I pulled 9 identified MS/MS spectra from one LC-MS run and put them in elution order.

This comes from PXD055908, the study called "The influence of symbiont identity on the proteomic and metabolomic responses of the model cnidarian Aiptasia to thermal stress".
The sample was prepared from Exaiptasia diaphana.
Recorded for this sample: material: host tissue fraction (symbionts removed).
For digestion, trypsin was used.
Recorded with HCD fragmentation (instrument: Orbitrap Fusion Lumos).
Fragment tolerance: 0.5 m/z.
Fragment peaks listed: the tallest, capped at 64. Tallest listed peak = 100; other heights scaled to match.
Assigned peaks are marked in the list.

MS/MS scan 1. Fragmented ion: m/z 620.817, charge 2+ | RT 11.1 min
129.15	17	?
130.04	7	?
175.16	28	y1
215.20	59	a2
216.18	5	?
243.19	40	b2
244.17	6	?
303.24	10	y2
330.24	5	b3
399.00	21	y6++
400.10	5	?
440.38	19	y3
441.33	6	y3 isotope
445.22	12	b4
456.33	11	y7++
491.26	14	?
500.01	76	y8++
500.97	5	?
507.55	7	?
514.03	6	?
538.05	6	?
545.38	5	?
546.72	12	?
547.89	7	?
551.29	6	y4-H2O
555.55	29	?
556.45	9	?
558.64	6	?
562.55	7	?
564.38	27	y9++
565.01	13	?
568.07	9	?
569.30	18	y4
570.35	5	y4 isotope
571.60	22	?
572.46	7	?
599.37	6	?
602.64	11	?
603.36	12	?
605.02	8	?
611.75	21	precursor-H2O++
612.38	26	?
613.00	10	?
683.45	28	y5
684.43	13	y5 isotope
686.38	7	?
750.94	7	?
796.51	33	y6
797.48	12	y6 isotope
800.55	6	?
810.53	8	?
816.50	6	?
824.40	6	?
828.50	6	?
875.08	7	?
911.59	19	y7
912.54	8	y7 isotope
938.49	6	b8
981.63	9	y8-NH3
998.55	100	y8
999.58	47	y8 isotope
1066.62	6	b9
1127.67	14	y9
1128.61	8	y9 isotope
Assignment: LESDLNEHKR
Chance of being right: 99%

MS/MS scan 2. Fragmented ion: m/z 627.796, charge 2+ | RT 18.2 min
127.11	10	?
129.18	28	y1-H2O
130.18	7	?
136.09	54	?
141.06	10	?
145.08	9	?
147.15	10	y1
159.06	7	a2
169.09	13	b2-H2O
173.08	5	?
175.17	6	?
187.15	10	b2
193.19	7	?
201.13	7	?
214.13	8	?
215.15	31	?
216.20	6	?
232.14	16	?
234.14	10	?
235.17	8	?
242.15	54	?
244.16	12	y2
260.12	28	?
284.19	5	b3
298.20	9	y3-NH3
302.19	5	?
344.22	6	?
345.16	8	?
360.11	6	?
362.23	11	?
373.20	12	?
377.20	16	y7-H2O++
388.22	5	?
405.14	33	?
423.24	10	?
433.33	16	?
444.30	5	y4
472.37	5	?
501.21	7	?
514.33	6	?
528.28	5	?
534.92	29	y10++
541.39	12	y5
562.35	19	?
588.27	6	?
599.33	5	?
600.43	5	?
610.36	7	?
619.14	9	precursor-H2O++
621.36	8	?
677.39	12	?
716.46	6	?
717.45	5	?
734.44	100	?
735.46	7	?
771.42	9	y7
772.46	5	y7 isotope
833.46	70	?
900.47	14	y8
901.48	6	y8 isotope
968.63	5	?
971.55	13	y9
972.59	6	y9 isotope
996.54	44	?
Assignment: DAPAETEPEAPK
Chance of being right: 90%

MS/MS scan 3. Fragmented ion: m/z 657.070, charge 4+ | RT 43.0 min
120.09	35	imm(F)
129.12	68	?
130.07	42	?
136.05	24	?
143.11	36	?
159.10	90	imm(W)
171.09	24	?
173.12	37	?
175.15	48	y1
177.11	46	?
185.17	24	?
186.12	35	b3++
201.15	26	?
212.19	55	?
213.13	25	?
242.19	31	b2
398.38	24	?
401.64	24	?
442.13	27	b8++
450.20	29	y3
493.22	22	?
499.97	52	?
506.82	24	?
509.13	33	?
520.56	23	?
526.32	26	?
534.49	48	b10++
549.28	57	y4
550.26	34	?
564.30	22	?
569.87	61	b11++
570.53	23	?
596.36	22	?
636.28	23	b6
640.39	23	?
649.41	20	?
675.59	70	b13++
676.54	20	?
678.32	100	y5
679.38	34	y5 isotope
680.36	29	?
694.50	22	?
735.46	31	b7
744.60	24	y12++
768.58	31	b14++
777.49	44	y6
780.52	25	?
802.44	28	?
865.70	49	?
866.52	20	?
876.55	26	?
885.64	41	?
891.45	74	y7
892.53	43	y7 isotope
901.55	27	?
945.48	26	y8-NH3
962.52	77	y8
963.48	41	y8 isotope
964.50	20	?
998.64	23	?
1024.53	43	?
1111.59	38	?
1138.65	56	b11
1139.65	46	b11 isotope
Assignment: LKEHGAVFNAAPNWQANVEVC[+57.0215]DR
Chance of being right: 99%

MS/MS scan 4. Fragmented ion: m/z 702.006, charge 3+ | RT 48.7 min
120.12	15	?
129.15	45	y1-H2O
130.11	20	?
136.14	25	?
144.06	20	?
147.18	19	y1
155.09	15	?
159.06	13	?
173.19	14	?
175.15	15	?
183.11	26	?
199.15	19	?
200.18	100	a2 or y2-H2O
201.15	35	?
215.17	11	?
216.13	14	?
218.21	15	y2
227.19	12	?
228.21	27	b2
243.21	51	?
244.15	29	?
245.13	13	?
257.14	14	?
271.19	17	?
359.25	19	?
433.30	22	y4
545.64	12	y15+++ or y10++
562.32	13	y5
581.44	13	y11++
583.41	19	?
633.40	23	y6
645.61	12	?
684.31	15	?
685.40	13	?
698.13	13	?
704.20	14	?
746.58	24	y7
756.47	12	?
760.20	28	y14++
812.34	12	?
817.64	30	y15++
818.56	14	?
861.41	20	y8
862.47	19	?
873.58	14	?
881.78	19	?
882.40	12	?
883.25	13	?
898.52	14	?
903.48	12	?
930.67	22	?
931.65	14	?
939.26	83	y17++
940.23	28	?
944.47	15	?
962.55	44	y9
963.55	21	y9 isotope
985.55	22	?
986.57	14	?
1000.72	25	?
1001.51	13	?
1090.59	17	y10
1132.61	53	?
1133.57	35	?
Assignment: NLNEDIDEAKTDLAESQAK
Chance of being right: 99%

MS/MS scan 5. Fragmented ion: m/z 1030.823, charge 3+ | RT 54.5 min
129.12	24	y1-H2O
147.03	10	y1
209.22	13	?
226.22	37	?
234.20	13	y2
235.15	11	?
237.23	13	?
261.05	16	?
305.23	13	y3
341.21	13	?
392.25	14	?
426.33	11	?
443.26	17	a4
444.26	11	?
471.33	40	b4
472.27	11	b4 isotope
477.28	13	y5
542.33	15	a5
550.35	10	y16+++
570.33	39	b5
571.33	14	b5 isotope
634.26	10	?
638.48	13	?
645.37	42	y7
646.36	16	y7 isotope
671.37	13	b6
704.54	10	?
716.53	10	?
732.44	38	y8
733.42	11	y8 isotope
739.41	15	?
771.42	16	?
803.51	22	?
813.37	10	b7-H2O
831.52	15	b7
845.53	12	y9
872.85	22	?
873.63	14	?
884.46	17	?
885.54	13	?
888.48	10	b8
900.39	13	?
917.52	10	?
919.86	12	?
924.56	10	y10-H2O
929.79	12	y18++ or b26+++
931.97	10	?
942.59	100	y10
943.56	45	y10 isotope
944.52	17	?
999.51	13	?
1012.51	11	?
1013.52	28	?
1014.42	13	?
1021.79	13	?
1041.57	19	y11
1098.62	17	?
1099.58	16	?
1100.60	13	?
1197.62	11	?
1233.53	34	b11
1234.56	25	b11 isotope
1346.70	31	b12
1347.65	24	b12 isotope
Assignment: YAVHVTC[+57.0215]GDDDIPKSPFM[+15.9949]VPISPAGDASK
Chance of being right: 99%

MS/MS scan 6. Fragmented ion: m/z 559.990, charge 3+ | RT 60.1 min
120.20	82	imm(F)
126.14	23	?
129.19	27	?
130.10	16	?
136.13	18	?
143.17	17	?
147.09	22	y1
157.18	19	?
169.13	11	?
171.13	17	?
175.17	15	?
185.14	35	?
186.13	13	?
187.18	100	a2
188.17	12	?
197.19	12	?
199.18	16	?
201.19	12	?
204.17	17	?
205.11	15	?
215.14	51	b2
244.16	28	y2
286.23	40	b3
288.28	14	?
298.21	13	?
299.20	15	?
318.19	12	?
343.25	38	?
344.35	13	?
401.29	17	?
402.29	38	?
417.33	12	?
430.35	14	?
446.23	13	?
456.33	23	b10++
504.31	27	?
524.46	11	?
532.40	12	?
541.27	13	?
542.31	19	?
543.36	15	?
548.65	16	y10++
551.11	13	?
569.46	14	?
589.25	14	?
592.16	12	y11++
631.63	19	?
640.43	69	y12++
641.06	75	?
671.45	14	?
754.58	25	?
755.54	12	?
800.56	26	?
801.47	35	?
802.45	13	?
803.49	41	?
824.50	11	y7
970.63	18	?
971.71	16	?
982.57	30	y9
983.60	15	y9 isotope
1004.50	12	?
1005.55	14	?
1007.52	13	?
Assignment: TLAIPSIGTGTFKFPK
Chance of being right: 99%

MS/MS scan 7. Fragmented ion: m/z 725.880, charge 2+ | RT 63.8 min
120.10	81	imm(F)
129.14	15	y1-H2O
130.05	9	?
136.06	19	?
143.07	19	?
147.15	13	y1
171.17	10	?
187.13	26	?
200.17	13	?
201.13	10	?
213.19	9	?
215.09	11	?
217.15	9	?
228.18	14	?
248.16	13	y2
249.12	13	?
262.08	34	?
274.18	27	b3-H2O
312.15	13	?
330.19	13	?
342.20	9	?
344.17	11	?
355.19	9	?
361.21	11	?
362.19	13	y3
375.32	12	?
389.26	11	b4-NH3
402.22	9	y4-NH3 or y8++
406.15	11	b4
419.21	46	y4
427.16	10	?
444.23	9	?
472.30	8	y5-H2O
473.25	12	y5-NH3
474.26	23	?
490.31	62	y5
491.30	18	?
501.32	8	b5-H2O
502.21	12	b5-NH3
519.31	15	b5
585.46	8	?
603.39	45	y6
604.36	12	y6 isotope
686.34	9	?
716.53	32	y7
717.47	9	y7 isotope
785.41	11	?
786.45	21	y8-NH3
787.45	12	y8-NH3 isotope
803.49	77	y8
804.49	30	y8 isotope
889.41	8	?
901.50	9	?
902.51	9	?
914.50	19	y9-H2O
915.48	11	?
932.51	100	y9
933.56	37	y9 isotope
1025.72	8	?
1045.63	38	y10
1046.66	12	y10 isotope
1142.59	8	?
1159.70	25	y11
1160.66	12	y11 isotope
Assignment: GSFNLESLLAGNTK
Chance of being right: 99%

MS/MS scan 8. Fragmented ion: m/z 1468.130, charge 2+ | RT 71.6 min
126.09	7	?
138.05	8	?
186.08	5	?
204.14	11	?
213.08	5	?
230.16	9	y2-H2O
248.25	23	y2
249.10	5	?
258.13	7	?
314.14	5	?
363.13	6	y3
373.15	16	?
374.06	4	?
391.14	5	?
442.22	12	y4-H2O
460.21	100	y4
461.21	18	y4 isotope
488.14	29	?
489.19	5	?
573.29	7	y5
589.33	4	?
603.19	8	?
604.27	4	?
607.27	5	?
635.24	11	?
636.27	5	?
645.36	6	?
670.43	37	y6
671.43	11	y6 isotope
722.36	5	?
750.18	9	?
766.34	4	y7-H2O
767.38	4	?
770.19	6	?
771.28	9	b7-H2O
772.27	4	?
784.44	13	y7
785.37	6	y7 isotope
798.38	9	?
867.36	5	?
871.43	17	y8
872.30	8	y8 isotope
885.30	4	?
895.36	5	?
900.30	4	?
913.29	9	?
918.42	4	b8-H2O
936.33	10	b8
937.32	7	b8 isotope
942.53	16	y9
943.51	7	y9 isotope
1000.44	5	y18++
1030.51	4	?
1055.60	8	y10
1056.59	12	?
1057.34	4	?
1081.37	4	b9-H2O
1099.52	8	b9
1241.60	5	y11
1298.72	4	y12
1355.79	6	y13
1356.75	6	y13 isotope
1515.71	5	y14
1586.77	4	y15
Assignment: SVDPC[+57.0215]DDFYSYAC[+57.0215]GGWLASNPIPDTK
Chance of being right: 99%

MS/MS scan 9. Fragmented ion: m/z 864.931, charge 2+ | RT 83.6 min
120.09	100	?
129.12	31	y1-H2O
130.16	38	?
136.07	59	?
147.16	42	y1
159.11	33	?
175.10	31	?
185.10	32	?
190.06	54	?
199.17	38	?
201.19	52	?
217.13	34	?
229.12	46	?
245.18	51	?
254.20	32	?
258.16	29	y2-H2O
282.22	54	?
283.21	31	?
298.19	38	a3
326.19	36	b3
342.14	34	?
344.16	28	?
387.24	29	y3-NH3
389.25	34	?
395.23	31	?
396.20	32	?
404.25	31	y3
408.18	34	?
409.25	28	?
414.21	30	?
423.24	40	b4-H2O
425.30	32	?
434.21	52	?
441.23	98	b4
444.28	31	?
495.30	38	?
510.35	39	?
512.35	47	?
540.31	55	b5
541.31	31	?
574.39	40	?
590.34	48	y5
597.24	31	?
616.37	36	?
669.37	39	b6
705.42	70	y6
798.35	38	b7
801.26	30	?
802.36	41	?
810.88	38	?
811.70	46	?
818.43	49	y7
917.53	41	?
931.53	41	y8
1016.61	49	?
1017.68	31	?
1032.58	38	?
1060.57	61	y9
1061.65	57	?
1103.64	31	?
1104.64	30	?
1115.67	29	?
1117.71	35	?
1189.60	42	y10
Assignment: [-17.0265]-QLTDVEELLDSVQEK
Chance of being right: 99%